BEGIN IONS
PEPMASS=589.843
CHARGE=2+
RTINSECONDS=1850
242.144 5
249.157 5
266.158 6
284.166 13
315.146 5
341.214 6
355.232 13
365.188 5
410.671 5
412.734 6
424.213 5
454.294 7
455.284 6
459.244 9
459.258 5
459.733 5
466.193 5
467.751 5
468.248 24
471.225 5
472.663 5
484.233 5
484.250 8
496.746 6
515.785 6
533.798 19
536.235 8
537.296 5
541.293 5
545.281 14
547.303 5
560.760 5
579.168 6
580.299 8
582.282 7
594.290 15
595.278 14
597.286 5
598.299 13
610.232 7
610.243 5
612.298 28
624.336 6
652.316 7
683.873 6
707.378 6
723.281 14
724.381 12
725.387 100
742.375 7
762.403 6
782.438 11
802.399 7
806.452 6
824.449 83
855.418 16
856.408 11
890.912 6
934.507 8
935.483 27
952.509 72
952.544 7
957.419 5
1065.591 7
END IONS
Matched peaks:
y2	284.166
y4	484.250
y5	612.298
y6	725.387
y7	824.449
y7++	412.734
y8	952.509
y9	1065.591
b3	355.232
b4	454.294
y2-H2O	266.158
y5-H2O	594.290
y5-NH3	595.278
y6-H2O	707.378
y7-H2O	806.452
y8-H2O	934.507
y8-NH3	935.483
y8-H2O++	467.751
y8-NH3++	468.248
LQV internal	341.214
Peptide: LLQVLQEAHK (firm, 99%)
Modifications: none
Chemical formula: C53H91N15O15
Calculated monoisotopic mass: 1177.6819 Da
Bonds covered: 7 of 9
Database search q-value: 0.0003
Neutral mass: 1177.671 Da
Specificity: one end was not made by the enzyme
Order taken from the database: E7-A8, H9-K10

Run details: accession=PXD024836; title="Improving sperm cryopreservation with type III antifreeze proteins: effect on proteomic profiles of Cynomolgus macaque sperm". Recorded for this sample: organism: Macaca fascicularis; material: sperm. Proteins were digested with trypsin. Measured on timsTOF Pro.